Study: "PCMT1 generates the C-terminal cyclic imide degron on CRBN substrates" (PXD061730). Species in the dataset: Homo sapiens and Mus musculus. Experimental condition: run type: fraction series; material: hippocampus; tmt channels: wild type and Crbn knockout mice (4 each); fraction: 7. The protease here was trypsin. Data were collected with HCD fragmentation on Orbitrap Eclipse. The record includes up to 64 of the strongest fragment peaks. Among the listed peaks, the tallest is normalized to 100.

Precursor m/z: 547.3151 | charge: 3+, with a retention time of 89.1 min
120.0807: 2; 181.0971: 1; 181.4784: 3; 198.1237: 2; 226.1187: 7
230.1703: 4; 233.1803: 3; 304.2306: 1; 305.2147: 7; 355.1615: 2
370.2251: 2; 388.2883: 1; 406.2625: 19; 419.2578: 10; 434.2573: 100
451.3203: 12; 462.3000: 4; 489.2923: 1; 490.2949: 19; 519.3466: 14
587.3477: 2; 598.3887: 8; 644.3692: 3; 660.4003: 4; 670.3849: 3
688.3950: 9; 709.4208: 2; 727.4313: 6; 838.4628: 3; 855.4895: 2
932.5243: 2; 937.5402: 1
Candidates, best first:
1) (tmtpro)-NAPTPQEFK(tmtpro), 99%
Mass error: +0.5 ppm
Bond coverage: 8 of 8
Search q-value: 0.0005
Species: Mus musculus
Precursor neutral mass: 1638.923 Da
Stretches of unproven order: none
Peak identities:
* 120.08 = immonium F
* 305.21 = intact tag
* 355.16 = int PQE
* 419.26 = b1
* 451.32 = y1
* 462.30 = a2
* 490.29 = b2
* 587.35 = b3
* 598.39 = y2
* 660.40 = a4
* 670.38 = b4-H2O
* 688.40 = b4
* 709.42 = y3-H2O
* 727.43 = y3
* 838.46 = y4-NH3
* 855.49 = y4